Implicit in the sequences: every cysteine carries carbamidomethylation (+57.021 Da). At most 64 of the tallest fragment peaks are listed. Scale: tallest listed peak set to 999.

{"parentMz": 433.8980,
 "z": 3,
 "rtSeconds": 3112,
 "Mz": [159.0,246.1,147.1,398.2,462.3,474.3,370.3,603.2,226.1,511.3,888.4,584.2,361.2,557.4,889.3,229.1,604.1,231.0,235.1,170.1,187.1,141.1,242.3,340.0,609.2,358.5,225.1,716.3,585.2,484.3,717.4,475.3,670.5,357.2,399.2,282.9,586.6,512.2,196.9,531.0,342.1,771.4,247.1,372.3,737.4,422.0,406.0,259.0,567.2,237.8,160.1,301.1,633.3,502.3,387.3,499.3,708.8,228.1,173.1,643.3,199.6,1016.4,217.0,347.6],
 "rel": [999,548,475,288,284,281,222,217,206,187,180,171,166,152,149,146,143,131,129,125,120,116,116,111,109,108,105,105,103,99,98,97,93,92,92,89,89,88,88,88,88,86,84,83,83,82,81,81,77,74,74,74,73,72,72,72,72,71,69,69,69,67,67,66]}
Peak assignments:
y1 +K 147.1
y2 +V 246.1
y3 +D 361.2
y4 +L 474.3
y4 2+ 237.8
y5 +E 603.2
y6 +I 716.3
y8 +GD 888.4
y9 +K 1016.4
y10 2+ +P 557.4
b2 +DA 187.1
b5 2+ +PKG 235.1
b6 +D 584.2
y2-H2O 228.1
y2-NH3 229.1
b6-NH3 567.2
a2 159.0
y4 iso1 475.3
Candidates, best first:
1. DAPKGDIELDVK (almost certain)
PTMs: none | Theoretical neutral mass: 1298.6718 Da | Cleavages seen: 10 of 11 | From protein: Copper amine oxidase domain protein (HMPREF0389_01225, D6GSY8) | Species: Filifactor alocis | Residues whose order the peaks leave open: D1-A2

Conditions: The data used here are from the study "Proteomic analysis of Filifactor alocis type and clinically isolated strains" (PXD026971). Species of origin: Filifactor alocis. Protein digestion was performed with trypsin. Instrument: Orbitrap Fusion (fragmentation by HCD). The fragment scans are low resolution (about ±0.5 m/z).